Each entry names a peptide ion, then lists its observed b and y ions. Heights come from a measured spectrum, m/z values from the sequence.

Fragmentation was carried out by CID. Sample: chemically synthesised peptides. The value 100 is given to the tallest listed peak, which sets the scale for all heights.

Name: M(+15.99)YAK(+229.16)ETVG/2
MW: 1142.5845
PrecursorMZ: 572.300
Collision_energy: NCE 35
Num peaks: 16
175.108 2 y2
276.155 1 y3
311.106 7 b2
370.204 5 b4++
382.143 9 b3
405.198 3 y4
417.250 2 y6++
434.725 19 b5++
485.249 44 b6++
498.782 12 y7++
534.784 100 b7++
739.401 11 b4
762.456 12 y5
833.493 11 y6
868.444 6 b5
969.491 3 b6

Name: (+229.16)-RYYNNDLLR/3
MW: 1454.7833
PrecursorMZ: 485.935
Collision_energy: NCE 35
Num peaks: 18
175.119 13 y1
275.171 1 b2++
288.203 5 y2
356.703 1 b3++
372.704 2 y6++
386.271 2 b1
401.287 30 y3
413.724 6 b4++
454.235 2 y7++
470.746 18 b5++
516.314 8 y4
528.259 100 b6++
549.335 1 b2
584.801 28 b7++
630.357 7 y5
641.343 33 b8++
744.400 2 y6
1168.595 1 b7

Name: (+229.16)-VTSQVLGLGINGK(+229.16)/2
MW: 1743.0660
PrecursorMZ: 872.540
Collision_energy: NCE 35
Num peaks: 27
329.239 17 b1
376.276 12 y1
415.768 1 y6++
430.286 16 b2
433.297 26 y2
517.318 13 b3
547.340 31 y3
614.385 1 y10++
645.377 47 b4
660.424 15 y4
708.425 2 y12++
717.446 100 y5
744.445 71 b5
830.530 25 y6
857.529 77 b6
887.551 86 y7
914.551 40 b7
1000.635 71 y8
1027.635 63 b8
1084.656 24 b9
1099.704 31 y9
1197.740 20 b10
1227.762 10 y10
1311.783 16 b11
1314.794 18 y11
1368.805 5 b12
1415.842 41 y12

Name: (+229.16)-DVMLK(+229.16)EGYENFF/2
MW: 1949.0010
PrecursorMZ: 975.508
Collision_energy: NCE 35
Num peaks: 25
313.155 1 y2
345.197 19 b1
444.266 13 b2
575.306 19 b3
587.849 31 b6++
616.360 13 b7++
688.390 13 b4
697.891 24 b8++
753.879 5 y10++
762.413 74 b9++
776.325 1 y6
803.413 1 y11++
819.434 100 b10++
892.968 71 b11++
905.368 2 y7
1045.648 14 b5
1174.691 15 b6
1231.712 5 b7
1262.625 16 y8
1375.710 10 y9
1394.775 5 b8
1506.750 9 y10
1523.818 4 b9
1605.818 10 y11
1637.861 1 b10

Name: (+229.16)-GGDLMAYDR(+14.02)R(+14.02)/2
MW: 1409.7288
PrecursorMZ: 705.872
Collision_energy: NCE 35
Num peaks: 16
344.213 2 b2
359.251 47 y2
420.213 1 y6++
459.240 77 b3
474.278 2 y3
476.755 11 y7++
534.269 2 y8++
562.779 2 y9++
572.324 12 b4
611.808 25 b9++
637.342 4 y4
774.402 5 b6
937.465 9 b7
952.503 25 y7
1052.492 100 b8
1222.609 25 b9

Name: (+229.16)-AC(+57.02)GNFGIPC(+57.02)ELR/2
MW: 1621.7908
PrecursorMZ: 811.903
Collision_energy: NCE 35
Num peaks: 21
288.203 18 y2
301.207 12 b1
417.246 2 y3
461.238 8 b2
518.259 5 b3
577.276 3 y4
581.787 2 y10++
632.302 19 b4
674.329 73 y5
779.371 21 b5
787.413 10 y6
836.392 52 b6
844.435 22 y7
949.476 100 b7
991.503 14 y8
1105.546 6 y9
1162.567 14 y10
1206.560 4 b9
1322.598 17 y11
1335.602 23 b10
1448.686 9 b11

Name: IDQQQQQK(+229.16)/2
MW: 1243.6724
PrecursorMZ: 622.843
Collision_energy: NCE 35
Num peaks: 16
229.118 3 b2
357.177 11 b3
376.276 100 y1
380.729 3 y4++
444.759 7 y5++
485.235 21 b4
504.334 86 y2
508.788 57 y6++
566.301 22 y7++
613.294 63 b5
632.393 61 y3
741.353 30 b6
760.451 59 y4
869.411 28 b7
888.510 21 y5
1016.569 2 y6

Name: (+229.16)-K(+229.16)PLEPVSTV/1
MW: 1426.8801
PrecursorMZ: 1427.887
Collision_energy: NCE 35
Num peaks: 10
502.287 4 y5
587.428 81 b1
684.481 2 b2
797.565 16 b3
841.467 12 y8
926.608 100 b4
1023.660 4 b5
1122.729 28 b6
1209.761 9 b7
1310.808 11 b8

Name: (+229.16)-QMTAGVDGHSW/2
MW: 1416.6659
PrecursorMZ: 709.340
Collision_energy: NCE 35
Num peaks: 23
292.129 2 y2
301.122 2 y5++
358.229 3 b1
414.685 1 y8++
429.188 3 y3
486.210 6 y4
489.269 3 b2
530.729 2 y10++
563.779 30 b9++
590.317 6 b3
601.237 8 y5
607.295 70 b10++
661.354 6 b4
700.305 100 y6
718.376 3 b5
757.326 3 y7
817.444 9 b6
828.363 2 y8
929.411 1 y9
932.471 20 b7
989.492 15 b8
1060.452 2 y10
1126.551 3 b9

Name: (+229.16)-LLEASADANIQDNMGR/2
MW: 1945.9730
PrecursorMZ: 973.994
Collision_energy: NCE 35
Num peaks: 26
343.254 23 b1
456.338 18 b2
477.224 38 y4
585.381 41 b3
592.251 7 y5
656.418 19 b4
720.309 11 y6
743.450 16 b5
814.487 12 b6
833.393 9 y7
929.514 93 b7
947.436 13 y8
1000.551 11 b8
1018.473 100 y9
1114.594 16 b9
1133.500 17 y10
1204.537 14 y11
1227.678 14 b10
1291.570 25 y12
1355.737 6 b11
1362.607 32 y13
1470.764 23 b12
1491.649 13 y14
1584.807 2 b13
1604.733 16 y15
1772.869 3 b15

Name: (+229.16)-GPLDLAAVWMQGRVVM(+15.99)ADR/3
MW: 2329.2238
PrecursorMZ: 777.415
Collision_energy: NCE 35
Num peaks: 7
612.355 67 b4
859.945 50 y15++
867.514 17 b7
912.014 17 b15++
966.582 33 b8
1047.536 50 y9
1078.563 100 b18++

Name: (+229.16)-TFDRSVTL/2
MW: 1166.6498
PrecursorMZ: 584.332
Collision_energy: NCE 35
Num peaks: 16
233.150 17 y2
288.179 1 y5++
331.218 11 b1
332.218 2 y3
375.211 38 b4++
419.250 26 y4
468.261 28 b6++
478.286 12 b2
518.785 50 b7++
593.313 100 b3
690.378 6 y6
749.414 3 b4
836.446 2 b5
837.446 22 y7
935.515 7 b6
1036.562 2 b7

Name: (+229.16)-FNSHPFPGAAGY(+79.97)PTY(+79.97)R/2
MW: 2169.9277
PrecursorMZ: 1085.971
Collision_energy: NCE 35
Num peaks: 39
377.239 14 b1
418.149 6 y2
491.282 17 b2
519.196 3 y3
529.691 7 y8++
557.288 6 b8++
558.202 4 y9++
578.314 15 b3
616.249 27 y4
628.325 4 b10++
656.835 2 b11++
680.262 6 y11++
715.372 82 b4
728.789 5 y12++
778.350 7 b12++
797.318 2 y13++
812.425 3 b5
826.877 2 b13++
859.279 7 y5
877.401 2 b14++
897.855 9 y15++
916.300 18 y6
959.494 100 b6
998.915 11 b15++
1056.546 14 b7
1058.374 19 y8
1113.568 13 b8
1115.396 16 y9
1184.605 18 b9
1212.449 64 y10
1255.642 23 b10
1312.664 6 b11
1359.517 25 y11
1456.570 68 y12
1555.693 34 b12
1593.629 4 y13
1680.661 9 y14
1794.704 7 y15
1996.823 7 b15